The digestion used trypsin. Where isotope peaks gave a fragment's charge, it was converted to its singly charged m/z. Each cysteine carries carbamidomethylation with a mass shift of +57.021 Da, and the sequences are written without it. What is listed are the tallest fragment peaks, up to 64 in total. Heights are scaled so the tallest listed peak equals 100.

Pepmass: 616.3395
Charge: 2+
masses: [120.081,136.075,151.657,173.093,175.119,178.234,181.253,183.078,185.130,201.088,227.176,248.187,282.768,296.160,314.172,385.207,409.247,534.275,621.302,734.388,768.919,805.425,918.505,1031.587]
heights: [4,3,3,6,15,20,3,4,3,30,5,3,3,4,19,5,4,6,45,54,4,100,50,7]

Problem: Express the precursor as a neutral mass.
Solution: It is 1230.664 Da, since (m/z − 1.00728) × 2 gives that value.

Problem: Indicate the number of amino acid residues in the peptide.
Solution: 11 residues.

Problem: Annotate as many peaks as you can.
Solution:
y1 +R 175.119
y4 +MLD 534.275
y5 +S 621.302
y6 +L 734.388
y7 +A 805.425
y8 +L 918.505
y9 +L 1031.587
b2 +EA 201.088
b3 +L 314.172
b2-18 183.078
b3-18 296.160
b4-18 409.247
a2 173.093
int(AL) 185.130
int(LL) 227.176

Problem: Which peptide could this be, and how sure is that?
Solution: EALLALSMLDR [99%]

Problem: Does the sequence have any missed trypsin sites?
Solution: Zero.

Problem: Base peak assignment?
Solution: m/z: 805.425 | Ion: y7 | Description: the last 7 residues (ALSMLDR), charge 1+

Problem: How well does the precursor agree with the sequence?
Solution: By calculation the m/z is 616.3394, which means an error of +0.2 ppm.